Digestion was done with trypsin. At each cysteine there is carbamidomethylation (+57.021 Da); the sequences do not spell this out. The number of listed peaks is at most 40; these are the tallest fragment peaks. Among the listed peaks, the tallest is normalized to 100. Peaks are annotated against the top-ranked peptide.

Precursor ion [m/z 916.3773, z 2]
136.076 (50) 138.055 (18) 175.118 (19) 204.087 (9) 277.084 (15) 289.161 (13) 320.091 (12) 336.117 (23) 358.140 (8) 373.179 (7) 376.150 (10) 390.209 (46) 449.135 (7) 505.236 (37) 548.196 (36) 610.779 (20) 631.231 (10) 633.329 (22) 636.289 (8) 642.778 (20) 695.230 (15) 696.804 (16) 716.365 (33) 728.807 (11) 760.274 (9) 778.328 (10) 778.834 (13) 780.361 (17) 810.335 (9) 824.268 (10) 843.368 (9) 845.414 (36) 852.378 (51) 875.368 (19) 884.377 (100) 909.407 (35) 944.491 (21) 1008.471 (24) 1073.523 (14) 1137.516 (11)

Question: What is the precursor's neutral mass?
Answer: It is 1830.740 Da, since (m/z − 1.00728) × 2 gives that value.

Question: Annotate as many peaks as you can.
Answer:
- y1, 175.118
- y2, 289.161
- y3, 390.209
- y4, 505.236
- y5, 633.329
- y6, 780.361
- y7, 909.407
- y8, 1008.471
- y9, 1137.516
- y10²⁺, 642.778
- y12²⁺, 728.807
- y13²⁺, 810.335
- b3, 376.150
- b5, 548.196
- b6, 695.230
- b7, 824.268
- y3-NH3, 373.179
- y6-CH4SO, 716.365
- y7-CH4SO, 845.414
- y9-CH4SO, 1073.523
- y10-CH4SO²⁺, 610.779
- y12-CH4SO²⁺, 696.804
- b3-H2O, 358.140
- b6-CH4SO, 631.231
- b7-CH4SO, 760.274
- parent-CH4SO²⁺, 884.377
- M(ox)E internal, 277.084
- GDM(ox) internal, 320.091
- YGD internal, 336.117
- GDM(ox)E internal, 449.135
- imm(Y), 136.076

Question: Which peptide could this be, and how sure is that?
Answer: (pyro)-QTYGDM(ox)EVEM(ox)KDTNR (prob. 0.99)

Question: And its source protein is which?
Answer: Receptor-type tyrosine-protein phosphatase C (Ptprc, P06800), residues 1070 to 1084 (other genes whose proteins hold it: 1).

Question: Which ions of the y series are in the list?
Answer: y1, y2, y3, y4, y5, y6, y7, y8, y9, y10, y12 and y13.

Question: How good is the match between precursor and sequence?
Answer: Theoretical m/z = 916.3773, thus error = 0.0 ppm.